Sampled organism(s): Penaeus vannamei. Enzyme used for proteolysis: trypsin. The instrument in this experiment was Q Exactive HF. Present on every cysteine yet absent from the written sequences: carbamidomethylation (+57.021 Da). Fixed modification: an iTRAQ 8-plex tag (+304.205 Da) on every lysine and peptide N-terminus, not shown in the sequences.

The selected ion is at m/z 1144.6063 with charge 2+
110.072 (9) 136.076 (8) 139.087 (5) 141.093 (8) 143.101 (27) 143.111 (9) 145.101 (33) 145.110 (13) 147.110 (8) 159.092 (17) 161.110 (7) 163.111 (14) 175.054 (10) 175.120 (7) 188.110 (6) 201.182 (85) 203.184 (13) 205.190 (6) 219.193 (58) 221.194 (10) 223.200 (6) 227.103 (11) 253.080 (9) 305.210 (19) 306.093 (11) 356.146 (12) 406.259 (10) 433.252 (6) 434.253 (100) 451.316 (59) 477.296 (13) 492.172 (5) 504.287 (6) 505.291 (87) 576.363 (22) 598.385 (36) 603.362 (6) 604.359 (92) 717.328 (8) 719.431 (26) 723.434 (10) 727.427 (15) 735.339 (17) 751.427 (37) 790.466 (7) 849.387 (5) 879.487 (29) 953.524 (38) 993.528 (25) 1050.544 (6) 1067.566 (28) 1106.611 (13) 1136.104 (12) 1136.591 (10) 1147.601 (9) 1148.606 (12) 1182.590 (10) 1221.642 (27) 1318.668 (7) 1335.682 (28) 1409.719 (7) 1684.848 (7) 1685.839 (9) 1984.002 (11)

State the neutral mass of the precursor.
In daltons, 2287.198, from (m/z − 1.00728) × 2.

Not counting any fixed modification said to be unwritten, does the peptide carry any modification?
No, none to report.

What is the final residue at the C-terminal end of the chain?
Lysine (K)

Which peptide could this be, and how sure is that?
EAVFQNLDNPEEFK (0.99)

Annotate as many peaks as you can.
451.316 y1; 598.385 y2; 727.427 y3; 953.524 y5; 1067.566 y6; 1182.590 y7; 1409.719 y9; 1684.848 y11; 434.253 b1; 505.291 b2; 604.359 b3; 751.427 b4; 879.487 b5; 993.528 b6; 1106.611 b7; 1221.642 b8; 1335.682 b9; 1050.544 y6-NH3; 406.259 a1; 477.296 a2; 576.363 a3; 723.434 a4; 227.103 internal PE; 356.146 internal PEE; 305.210 tag ion; 1685.839 y11 iso1

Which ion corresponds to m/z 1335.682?
The identity of the m/z 1335.682 peak is b9: the first 9 residues (EAVFQNLDN), charge 1+.

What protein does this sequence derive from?
Sulfide:quinone oxidoreductase, mitochondrial (C7M84_002217, A0A423TRI4), residues 168 to 181; it is shared, with other genes numbering 1.

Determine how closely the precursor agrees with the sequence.
The m/z should be 1144.6046 in theory, so the error is +1.5 ppm.

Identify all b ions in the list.
b1, b2, b3, b4, b5, b6, b7, b8 and b9.